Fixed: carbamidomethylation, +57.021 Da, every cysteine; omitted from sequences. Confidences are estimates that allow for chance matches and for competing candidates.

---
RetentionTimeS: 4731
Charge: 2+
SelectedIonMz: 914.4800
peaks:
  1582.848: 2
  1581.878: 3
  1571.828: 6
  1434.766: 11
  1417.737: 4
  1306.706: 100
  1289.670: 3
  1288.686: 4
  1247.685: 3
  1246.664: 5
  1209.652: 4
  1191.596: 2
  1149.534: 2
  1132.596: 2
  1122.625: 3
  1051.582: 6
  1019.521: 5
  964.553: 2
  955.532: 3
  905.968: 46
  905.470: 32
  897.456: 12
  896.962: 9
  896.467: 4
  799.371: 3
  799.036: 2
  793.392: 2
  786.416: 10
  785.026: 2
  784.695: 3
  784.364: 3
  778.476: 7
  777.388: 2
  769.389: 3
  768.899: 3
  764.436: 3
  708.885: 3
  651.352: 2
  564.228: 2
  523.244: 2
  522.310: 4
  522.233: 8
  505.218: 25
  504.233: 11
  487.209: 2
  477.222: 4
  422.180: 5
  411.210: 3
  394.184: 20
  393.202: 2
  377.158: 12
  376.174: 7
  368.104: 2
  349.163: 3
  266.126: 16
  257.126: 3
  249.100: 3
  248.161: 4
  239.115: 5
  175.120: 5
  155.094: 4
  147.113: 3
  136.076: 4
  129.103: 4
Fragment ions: y1 at 175.120, y4 at 522.310, y5 at 651.352, y6 at 764.436, y8 at 964.553, y9 at 1051.582, y10 at 1122.625, y11 at 1209.652, y12 at 1306.706, y13 at 1434.766, y14 at 1571.828, y14++ at 786.416, b2 at 257.126, b3 at 394.184, y12-H2O at 1288.686, y12-NH3 at 1289.670, y13-NH3 at 1417.737, y13-H2O++ at 708.885, b2-H2O at 239.115, b3-H2O at 376.174, b3-NH3 at 377.158, b4-H2O at 504.233, b4-NH3 at 505.218, parent-H2O++ at 905.470, parent-NH3++ at 905.968, int QH at 266.126
Top candidate: QQHQPSASSILESLFR
Conf.: firm, 99%
Mods: none; Calculated mass: 1826.9275 Da; Backbone bonds with an ion: 11 of 15; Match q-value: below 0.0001; Order not shown by the fragments: S9-I10, S13-F15

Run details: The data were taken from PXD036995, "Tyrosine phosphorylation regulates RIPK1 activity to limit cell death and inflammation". The biological material was derived from Homo sapiens. Sample details: strain: HEK293T; material: cells; genotype: overexpression of Flag-tagged human RIPK1; treatment: anti-Flag pull-down of Flag-RIPK1; extract: anti-Flag immunoprecipitate, in-gel tryptic digest. Digestion: trypsin. Peptides were fragmented with HCD and the spectra were recorded on Orbitrap Fusion.